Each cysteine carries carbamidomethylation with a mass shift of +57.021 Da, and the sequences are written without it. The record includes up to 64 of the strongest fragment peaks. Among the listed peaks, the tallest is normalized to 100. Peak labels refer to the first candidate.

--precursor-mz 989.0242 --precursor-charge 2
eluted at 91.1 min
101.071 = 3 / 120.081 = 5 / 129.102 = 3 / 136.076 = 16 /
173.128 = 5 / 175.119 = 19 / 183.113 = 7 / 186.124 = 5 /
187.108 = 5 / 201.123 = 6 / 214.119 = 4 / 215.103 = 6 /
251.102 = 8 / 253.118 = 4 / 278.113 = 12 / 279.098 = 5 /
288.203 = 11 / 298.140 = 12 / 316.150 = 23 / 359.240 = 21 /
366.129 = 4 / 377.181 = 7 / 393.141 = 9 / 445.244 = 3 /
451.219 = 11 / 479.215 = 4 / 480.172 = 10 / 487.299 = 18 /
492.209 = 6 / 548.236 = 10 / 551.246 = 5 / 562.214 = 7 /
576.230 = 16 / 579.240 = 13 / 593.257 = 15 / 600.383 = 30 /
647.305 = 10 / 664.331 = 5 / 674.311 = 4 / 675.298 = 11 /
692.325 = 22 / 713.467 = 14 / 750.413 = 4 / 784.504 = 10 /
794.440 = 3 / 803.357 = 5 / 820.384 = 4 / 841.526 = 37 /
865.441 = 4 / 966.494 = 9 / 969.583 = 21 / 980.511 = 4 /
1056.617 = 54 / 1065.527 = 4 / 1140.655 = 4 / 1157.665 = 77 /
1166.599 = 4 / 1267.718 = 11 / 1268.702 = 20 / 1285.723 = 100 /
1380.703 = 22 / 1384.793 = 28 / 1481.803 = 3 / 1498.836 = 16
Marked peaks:
175.12,y1
288.20,y2
359.24,y3
487.30,y4
600.38,y5
713.47,y6
784.50,y7
841.53,y8
969.58,y9
1056.62,y10
1157.67,y11
1285.72,y12
1384.79,y13
1498.84,y14
201.12,b2
316.15,b3
479.22,b4
593.26,b5
692.33,b6
820.38,b7
1267.72,y12-H2O
1268.70,y12-NH3
1481.80,y14-NH3
183.11,b2-H2O
298.14,b3-H2O
576.23,b5-NH3
674.31,b6-H2O
675.30,b6-NH3
803.36,b7-NH3
173.13,a2
451.22,a4
664.33,a6
980.51,precursor-NH3^2
186.12,int. NV-CO
214.12,int. NV
251.10,int. DY-CO
278.11,int. YN
279.10,int. DY
366.13,int. SDY
377.18,int. YNV
393.14,int. DYN
480.17,int. SDYN
492.21,int. DYNV
101.07,imm. Q
136.08,imm. Y
Top hit: LSDYNVQTSQGAILQALR
Certainty: secure, 99%
Alternatives: none
Mods: none
Molecular formula: C85H141N25O29
Calculated mass: 1976.0327 Da
Protein match: Cytosolic phospholipase A2 delta (PLA2G4D, Q86XP0)
Location: 784-801
Organism: Homo sapiens
Precursor neutral mass: 1976.034 Da

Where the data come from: The sample comes from Homo sapiens. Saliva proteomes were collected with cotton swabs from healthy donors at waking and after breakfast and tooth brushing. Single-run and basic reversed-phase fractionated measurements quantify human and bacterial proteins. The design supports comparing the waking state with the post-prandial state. The sample: material: saliva; clinical group: healthy; fraction: 8. The proteins underwent trypsin digestion. Fragmented by HCD.